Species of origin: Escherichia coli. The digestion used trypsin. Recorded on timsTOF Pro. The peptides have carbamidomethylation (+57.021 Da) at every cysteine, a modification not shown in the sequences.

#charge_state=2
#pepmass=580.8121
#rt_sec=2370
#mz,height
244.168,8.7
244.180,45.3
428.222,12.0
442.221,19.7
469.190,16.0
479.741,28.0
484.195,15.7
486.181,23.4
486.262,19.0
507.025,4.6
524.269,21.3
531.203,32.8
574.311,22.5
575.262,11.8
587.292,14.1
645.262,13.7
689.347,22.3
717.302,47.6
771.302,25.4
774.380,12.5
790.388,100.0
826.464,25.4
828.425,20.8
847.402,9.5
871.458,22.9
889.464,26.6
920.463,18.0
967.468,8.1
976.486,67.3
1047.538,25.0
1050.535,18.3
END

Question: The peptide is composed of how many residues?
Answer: Its length is 11 residues.

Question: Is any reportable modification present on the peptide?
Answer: No reportable modification.

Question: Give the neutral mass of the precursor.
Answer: Mass (neutral) 1159.610 Da, computed as (m/z − 1.00728) × 2.

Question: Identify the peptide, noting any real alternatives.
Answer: LASVTDAENIK, probability 0.99

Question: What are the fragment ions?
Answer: {"574.311": "y5", "689.347": "y6", "790.388": "y7", "889.464": "y8", "976.486": "y9", "1047.538": "y10", "524.269": "y10 2+", "587.292": "b6", "486.262": "y4-NH3", "871.458": "y8-H2O", "479.741": "y9-H2O 2+", "244.168": "a3"}